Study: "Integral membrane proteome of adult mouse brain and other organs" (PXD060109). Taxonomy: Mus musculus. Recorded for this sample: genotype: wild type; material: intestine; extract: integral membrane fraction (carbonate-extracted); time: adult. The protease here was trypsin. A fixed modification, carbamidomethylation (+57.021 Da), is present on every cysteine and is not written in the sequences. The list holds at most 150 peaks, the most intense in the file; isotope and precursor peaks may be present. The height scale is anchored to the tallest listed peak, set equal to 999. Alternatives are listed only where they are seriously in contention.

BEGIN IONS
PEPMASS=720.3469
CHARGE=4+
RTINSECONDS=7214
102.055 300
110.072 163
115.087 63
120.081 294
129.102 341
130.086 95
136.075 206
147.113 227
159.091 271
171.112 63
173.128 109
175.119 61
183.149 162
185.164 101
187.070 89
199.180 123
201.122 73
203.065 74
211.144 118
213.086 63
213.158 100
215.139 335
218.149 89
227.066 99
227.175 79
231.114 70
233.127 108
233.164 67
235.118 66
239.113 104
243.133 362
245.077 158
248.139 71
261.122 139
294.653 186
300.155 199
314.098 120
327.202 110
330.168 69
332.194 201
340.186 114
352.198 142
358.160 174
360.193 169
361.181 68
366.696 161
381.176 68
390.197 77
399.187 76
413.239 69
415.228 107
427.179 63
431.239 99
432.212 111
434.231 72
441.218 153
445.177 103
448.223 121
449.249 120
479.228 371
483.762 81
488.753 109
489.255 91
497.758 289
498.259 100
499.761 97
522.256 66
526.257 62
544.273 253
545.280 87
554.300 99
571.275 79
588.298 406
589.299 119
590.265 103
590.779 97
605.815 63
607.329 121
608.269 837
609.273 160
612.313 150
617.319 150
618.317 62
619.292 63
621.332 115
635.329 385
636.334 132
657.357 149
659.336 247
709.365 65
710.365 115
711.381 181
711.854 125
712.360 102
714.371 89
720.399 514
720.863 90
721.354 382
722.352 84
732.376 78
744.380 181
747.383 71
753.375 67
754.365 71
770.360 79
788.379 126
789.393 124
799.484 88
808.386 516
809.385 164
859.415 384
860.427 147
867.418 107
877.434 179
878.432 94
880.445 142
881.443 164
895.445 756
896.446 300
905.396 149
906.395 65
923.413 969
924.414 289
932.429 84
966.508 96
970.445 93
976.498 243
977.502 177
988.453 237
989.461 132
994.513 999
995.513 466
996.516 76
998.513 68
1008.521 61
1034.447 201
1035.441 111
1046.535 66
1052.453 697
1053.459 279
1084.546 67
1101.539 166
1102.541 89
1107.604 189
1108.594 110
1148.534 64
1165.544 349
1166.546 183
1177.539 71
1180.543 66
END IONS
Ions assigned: 102.055 [imm(E)]; 120.081 [imm(F)]; 245.077 [y2-NH3]; 248.139 [a2]; 294.653 [y5 2+]; 330.168 [y6 2+]; 390.197 [y3]; 445.177 [b4-NH3]; 499.761 [y9 2+]; 571.275 [y5-NH3]; 588.298 [y5]; 589.299 [y5 13C]; 659.336 [y6]; 788.379 [y7]; 998.513 [y9]
Proposed peptide: QFEGLSDDKLGFGLEDEPLEAPTKEN
Posterior probability: 60%
Observed mass: 2877.358 Da
Probable second peptide in the scan: WPHTIPYVLEDSLEM[+15.9949]NAK, charge 3, m/z 720.35; its peaks: 147.113 [y1]; 218.149 [y2]; 332.194 [y3]; 479.228 [y4]; 608.269 [y5]; 635.329 [b5]; 721.354 [y6]; 808.386 [y7]; 895.445 [b7]; 923.413 [y8]; 994.513 [b8]; 1052.453 [y9]; 1107.604 [b9]; 1165.544 [y10]